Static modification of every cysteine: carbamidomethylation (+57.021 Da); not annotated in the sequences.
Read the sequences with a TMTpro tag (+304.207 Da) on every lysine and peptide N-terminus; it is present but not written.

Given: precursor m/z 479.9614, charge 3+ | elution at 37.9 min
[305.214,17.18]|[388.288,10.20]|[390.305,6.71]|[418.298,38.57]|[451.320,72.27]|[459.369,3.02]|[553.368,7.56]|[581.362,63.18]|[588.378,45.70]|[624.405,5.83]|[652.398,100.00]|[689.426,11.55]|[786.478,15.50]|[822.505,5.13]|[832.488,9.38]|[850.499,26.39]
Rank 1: LYAPTHK
Posterior probability: 0.99
Elemental formula: C55[13C]14H110N12[15N]4O16
Calculated mass: 1436.8637 Da
Precursor mass error: -0.9 ppm
Share of listed intensity explained: 97%
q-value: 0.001
Protein match: Golgi integral membrane protein 4 (GOLIM4, O00461)
Organism: Homo sapiens
Order taken from the database: none
Matched peaks: 652.398 (b3); 451.320 (y1); 581.362 (b2); 588.378 (y2); 418.298 (b1); 850.499 (b5); 305.214 (intact tag); 786.478 (y4); 689.426 (y3); 832.488 (b5-H2O); 553.368 (a2); 390.305 (a1); 624.405 (a3); 822.505 (a5)

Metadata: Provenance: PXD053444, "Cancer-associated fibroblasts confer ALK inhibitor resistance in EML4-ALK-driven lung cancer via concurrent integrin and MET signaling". Species of origin: Homo sapiens. Proteolysis was carried out with trypsin. Data were collected on Q Exactive.